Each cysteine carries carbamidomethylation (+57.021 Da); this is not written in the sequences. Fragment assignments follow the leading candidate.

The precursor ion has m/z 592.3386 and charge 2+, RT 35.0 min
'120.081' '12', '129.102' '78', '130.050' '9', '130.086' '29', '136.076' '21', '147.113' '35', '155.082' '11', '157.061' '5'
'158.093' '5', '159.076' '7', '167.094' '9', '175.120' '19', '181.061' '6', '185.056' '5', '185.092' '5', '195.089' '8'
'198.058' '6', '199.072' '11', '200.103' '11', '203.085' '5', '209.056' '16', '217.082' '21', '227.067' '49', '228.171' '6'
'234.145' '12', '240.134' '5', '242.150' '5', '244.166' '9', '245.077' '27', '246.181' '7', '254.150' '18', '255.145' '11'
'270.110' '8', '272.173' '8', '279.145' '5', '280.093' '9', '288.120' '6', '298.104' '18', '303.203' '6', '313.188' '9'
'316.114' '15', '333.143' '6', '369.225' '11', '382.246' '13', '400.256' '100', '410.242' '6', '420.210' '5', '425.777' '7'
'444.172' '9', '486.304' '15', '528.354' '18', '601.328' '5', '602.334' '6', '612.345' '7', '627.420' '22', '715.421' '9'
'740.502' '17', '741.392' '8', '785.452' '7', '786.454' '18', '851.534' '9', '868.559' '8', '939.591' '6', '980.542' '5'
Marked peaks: 400.256 [y4], 129.102 [y1-H2O], 227.067 [b2-H2O], 147.113 [y1], 130.086 [y1-NH3], 245.077 [b2], 627.420 [y6], 217.082 [a2], 298.104 [b3-H2O], 528.354 [y5], 254.150 [internal-PGV], 740.502 [y7], 316.114 [b3], 382.246 [y4-H2O], 200.103 [internal-AQ], 155.082 [internal-PG], 851.534 [y8-NH3], 444.172 [b4], 130.050 [a1], 313.188 [internal-AQI], 868.559 [y8], 246.181 [y2], 159.076 [internal-SA], 303.203 [y3], 288.120 [a3], 228.171 [y2-H2O], 939.591 [y9], 242.150 [internal-QI]
Putative IDs:
* (ac)-DSAQIVKPGVK | high, 90%
Error: +1.5 ppm
Bond coverage: 9 of 10
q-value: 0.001
From protein: ABC transporter, periplasmic substrate-binding protein (TDE_0386, Q73QQ7)
Location: 291-301
Taxon: Treponema denticola
Precursor neutral mass: 1182.663 Da

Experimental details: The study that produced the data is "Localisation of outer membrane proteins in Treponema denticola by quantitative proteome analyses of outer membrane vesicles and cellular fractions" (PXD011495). The sample was prepared from Treponema denticola ATCC 35405. Proteins were proteolysed with trypsin. How were the spectra acquired? On Q Exactive, using HCD.